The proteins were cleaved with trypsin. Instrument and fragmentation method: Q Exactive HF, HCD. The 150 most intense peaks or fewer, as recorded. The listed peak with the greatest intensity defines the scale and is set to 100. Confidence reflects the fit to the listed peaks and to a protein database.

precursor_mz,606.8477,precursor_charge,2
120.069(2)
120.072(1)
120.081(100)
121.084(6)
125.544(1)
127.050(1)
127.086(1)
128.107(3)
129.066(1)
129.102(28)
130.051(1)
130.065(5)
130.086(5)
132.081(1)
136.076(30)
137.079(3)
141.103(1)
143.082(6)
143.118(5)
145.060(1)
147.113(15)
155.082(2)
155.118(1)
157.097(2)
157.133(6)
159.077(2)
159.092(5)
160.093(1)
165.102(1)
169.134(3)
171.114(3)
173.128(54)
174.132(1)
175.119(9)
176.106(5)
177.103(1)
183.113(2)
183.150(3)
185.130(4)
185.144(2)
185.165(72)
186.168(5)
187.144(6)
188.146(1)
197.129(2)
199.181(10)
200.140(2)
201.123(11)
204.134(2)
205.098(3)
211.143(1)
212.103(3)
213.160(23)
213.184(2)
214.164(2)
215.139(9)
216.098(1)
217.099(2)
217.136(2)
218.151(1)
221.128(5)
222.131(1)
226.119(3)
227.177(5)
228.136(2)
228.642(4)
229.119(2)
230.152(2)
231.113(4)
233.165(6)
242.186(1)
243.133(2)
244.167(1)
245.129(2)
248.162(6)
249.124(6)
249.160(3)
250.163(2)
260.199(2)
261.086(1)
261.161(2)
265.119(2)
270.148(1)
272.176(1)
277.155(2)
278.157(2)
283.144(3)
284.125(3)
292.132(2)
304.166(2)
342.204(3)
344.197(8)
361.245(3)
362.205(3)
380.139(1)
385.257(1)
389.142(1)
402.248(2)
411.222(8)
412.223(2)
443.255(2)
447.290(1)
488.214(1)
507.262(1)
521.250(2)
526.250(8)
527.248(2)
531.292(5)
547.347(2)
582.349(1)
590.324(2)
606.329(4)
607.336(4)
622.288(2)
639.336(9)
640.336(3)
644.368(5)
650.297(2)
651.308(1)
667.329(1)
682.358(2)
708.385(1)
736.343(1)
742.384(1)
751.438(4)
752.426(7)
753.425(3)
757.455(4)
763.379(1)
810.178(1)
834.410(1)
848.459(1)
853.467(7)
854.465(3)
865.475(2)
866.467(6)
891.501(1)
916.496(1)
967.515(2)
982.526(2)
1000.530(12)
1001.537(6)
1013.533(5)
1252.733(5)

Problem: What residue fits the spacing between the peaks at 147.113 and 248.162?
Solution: A gap of 101.049 fits threonine (T), residue mass 101.048.

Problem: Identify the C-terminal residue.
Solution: K, that is, lysine.

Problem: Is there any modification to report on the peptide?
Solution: No, none.

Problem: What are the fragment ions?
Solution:
y_1 +K	147.113
y_2 +T	248.162
y_3 +Y	411.222
y_4 +D	526.250
y_5 +I	639.336
y_6 +I	752.426
y_7 +T	853.467
y_8 +F	1000.530
b_2 +VI	213.160
y_1-H2O	129.102
y_1-NH3	130.086
y_2-H2O	230.152
y_8-H2O	982.526
a_2	185.165
internal TI-CO	187.144
internal TI-H2O	197.129
internal II-CO	199.181
internal ID-CO	201.123
internal TI	215.139
internal FT-CO	221.128
internal II	227.177
internal ID	229.119
internal FT-H2O	231.113
internal IF-CO	233.165
internal FT	249.124
internal IF	261.161
internal YT	265.119
internal IID	342.204
internal IFT-H2O	344.197
internal IFT	362.205
immonium F	120.081
immonium Y	136.076
immonium F isotope	121.084
immonium Y isotope	137.079
a_2 isotope	186.168
internal TI-CO isotope	188.146
b_2 isotope	214.164
internal FT-CO isotope	222.131
y_3 isotope	412.223
y_4 isotope	527.248
y_5 isotope	640.336
y_6 isotope	753.425
y_7 isotope	854.465
y_8 isotope	1001.537

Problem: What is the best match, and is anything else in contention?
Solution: VIFTIIDYTK - high

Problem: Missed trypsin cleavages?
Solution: There are none.